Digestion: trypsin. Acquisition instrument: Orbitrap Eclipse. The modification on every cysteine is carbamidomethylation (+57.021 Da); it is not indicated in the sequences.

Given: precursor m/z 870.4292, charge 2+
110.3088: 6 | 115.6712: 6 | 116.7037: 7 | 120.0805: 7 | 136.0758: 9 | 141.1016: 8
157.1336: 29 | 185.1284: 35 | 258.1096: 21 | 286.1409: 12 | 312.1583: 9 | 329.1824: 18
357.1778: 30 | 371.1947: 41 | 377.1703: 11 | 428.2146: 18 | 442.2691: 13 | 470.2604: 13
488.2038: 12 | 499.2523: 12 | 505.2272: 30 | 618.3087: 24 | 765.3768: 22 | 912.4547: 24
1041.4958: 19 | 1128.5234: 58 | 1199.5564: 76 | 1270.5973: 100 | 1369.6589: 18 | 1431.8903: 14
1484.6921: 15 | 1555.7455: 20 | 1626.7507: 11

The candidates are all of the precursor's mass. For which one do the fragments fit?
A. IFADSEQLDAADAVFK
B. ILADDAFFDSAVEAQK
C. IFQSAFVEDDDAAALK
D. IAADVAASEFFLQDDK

Select D (IAADVAASEFFLQDDK). Count of matched b and y ions: 1 for A, 1 for B, 1 for C and 16 for D.

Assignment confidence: confident
Fragment matches:
| m/z | ion |
|---|---|
| 377.1703 | y3 |
| 505.2272 | y4 |
| 618.3087 | y5 |
| 765.3768 | y6 |
| 912.4547 | y7 |
| 1041.4958 | y8 |
| 1128.5234 | y9 |
| 1199.5564 | y10 |
| 1270.5973 | y11 |
| 1369.6589 | y12 |
| 1484.6921 | y13 |
| 1555.7455 | y14 |
| 1626.7507 | y15 |
| 185.1284 | b2 |
| 371.1947 | b4 |
| 470.2604 | b5 |
| 488.2038 | y4-NH3 |
| 157.1336 | a2 |
| 442.2691 | a5 |
| 258.1096 | internal AAD |
| 286.1409 | internal ADV |
| 329.1824 | internal VAAS |
| 357.1778 | internal LQD |
| 120.0805 | Imm-F |